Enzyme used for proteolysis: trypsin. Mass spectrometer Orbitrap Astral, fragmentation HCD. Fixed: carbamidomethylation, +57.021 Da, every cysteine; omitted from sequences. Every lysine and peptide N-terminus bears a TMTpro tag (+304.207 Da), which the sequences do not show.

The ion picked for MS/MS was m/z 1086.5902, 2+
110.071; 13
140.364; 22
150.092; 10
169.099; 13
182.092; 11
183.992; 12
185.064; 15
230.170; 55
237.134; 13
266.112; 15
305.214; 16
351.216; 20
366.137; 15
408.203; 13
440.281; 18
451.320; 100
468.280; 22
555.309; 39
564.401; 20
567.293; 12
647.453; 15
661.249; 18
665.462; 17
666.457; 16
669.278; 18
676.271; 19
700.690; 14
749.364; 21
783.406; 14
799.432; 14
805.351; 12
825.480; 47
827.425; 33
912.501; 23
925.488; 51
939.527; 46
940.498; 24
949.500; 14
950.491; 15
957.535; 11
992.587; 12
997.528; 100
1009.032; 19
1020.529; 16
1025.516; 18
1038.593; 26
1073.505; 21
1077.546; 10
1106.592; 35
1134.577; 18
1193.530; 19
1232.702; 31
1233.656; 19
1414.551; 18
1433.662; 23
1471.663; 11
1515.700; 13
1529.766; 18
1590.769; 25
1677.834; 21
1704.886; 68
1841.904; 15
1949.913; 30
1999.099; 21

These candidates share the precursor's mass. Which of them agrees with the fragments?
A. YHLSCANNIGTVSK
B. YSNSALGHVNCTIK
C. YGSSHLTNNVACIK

B fits best.

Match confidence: very strong, 99%
Peak identities: {"451.32": "y1+", "564.40": "y2+", "665.46": "y3+", "825.48": "y4+", "939.53": "y5+", "1038.59": "y6+", "1704.89": "y13+", "468.28": "b1+", "555.31": "b2+", "827.43": "b5+", "940.50": "b6+", "997.53": "b7+", "1134.58": "b8+", "1233.66": "b9+", "647.45": "y3-H2O+", "1590.77": "b12-H2O+", "440.28": "a1+", "799.43": "a5+", "1106.59": "a8+", "237.13": "HV internal", "110.07": "immonium H", "305.21": "whole tag"}